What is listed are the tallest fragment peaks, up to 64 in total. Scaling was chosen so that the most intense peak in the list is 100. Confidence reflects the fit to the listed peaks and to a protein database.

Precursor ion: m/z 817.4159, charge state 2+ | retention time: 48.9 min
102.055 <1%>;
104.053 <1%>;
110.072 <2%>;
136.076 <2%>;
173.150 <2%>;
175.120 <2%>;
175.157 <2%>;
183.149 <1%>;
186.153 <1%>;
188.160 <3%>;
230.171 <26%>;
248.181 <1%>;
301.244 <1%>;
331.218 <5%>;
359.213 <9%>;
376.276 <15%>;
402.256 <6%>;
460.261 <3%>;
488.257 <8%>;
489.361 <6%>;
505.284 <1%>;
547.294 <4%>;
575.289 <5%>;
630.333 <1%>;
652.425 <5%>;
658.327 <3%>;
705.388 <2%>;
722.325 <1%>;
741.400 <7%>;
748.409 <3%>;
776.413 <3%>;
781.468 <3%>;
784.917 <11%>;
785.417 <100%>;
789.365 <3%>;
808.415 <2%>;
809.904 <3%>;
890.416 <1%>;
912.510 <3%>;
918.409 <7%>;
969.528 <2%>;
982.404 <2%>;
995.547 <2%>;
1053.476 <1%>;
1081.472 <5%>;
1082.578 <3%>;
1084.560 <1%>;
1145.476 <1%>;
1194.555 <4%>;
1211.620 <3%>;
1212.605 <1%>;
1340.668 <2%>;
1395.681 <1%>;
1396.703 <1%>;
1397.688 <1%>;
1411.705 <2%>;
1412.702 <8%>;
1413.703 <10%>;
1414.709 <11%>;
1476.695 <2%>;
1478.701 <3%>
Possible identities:
#1 [TMT6plex]-EESM[Oxidation]MEYLK[TMT6plex] (very high)
Modified residues: a TMT 6/10/11-plex tag on the N-terminus, oxidation on M4 and a TMT 6/10/11-plex tag on K9; Molecular formula: C65[13C]8H118N12[15N]2O23S2; Error: +1.7 ppm; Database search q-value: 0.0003; Protein's organism: Oreochromis niloticus; Order taken from the database: none
Fragment ions:
p-CH4SO++: 785.417
cleaved tag: 230.171
y1: 376.276
b1: 359.213
b2: 488.257
b6-CH4SO: 918.409
y2: 489.361
y3: 652.425
a1: 331.218
b3: 575.289
b7-CH4SO: 1081.472
b8-CH4SO: 1194.555
a3: 547.294
b4-CH4SO: 658.327
a2: 460.261
y4: 781.468
y5: 912.510
y7-CH4SO: 1082.578
b5-CH4SO: 789.365
y8-CH4SO: 1211.620
y6-CH4SO: 995.547
Y immonium: 136.076
p-H2O++: 808.415
b6: 982.404
b4: 722.325
E immonium: 102.055
M immonium: 104.053
b7: 1145.476

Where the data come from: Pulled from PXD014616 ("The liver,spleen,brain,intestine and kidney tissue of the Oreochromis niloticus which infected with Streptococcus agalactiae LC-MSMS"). Organism: Oreochromis niloticus niloticus. Sample conditions: fraction: 5. The digest was prepared with trypsin. Acquisition details: instrument Q Exactive, fragmentation HCD.